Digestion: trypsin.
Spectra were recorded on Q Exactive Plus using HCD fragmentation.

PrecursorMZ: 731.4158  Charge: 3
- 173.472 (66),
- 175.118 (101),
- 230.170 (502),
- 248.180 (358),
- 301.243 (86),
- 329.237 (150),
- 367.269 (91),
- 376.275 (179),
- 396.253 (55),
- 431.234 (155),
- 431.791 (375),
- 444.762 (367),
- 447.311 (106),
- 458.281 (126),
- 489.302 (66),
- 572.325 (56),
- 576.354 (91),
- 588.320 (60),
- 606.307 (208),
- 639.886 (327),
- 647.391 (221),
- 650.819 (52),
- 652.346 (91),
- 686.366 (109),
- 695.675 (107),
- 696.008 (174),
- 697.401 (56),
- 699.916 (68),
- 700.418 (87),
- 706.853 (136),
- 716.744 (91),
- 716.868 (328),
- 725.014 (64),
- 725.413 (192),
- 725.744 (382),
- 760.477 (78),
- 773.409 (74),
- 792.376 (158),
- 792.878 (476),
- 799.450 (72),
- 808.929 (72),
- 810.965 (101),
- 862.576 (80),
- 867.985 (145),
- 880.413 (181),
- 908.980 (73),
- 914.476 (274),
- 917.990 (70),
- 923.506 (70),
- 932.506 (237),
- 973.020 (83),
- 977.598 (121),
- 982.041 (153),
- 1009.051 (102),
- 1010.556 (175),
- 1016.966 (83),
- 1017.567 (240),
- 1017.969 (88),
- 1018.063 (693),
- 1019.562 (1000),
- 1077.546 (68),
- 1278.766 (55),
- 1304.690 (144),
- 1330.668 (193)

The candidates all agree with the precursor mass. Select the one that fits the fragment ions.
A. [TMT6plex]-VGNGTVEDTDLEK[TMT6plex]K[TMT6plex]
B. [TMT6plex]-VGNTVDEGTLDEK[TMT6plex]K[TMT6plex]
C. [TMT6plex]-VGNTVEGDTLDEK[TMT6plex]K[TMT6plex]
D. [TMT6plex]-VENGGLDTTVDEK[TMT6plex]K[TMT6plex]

Select D ([TMT6plex]-VENGGLDTTVDEK[TMT6plex]K[TMT6plex]). Matched b and y ions per candidate: 8 for A, 11 for B, 11 for C and 20 for D.

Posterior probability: 99%
Fragment matches: 230.170 = tag ion; 301.243 = a1; 329.237 = b1; 367.269 = y2++; 376.275 = y1; 431.791 = y3++; 458.281 = b2; 489.302 = y4++; 572.325 = b3; 639.886 = y7++; 686.366 = b5; 697.401 = y8++; 725.413 = parent-H2O+++; 725.744 = parent-NH3+++; 799.450 = b6; 810.965 = y11++; 862.576 = y3; 867.985 = y12++; 908.980 = b13++; 914.476 = b7; 923.506 = y13-H2O++; 932.506 = y13++; 977.598 = y4; 1278.766 = y7; 1330.668 = b11